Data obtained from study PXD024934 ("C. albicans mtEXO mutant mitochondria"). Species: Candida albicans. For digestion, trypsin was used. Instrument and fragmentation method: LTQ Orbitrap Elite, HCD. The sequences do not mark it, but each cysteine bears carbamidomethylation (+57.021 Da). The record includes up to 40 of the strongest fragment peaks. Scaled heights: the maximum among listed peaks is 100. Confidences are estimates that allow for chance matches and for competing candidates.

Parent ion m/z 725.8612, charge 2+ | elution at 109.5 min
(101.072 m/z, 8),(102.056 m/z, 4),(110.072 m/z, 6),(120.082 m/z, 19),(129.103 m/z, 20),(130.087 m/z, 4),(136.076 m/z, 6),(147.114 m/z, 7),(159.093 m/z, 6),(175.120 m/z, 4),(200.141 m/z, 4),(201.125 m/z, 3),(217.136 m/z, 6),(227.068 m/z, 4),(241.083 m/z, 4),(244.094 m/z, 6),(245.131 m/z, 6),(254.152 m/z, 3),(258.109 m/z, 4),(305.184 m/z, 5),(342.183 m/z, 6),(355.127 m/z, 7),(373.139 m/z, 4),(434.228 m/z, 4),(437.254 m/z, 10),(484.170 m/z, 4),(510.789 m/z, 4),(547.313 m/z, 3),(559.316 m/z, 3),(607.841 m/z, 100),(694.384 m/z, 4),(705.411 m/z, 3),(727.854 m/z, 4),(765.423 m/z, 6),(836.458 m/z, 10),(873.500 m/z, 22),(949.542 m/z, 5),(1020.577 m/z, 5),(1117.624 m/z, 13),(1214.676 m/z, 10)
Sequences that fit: {"EDQELAAFIESAK": 0.99}
Modified residues: none
Error: +6.3 ppm
Matched intensity: 35%
Bonds covered: 9 of 12
From protein: leucine--tRNA ligase (NAM2, A0A1D8PQ56)
Organism: Candida albicans
Peak identities:
* 129.103 = y1-H2O+
* 120.082 = imm F
* 836.458 = y8+
* 101.072 = imm Q
* 355.127 = b3-H2O+
* 147.114 = y1+
* 765.423 = y7+
* 949.542 = y9+
* 305.184 = y3+
* 227.068 = b2-H2O+
* 200.141 = y2-H2O+
* 434.228 = y4+
* 484.170 = b4-H2O+
* 694.384 = y6+
* 130.087 = y1-NH3+
* 373.139 = b3+
* 102.056 = a1+
* 547.313 = y5+
* 201.125 = y2-NH3+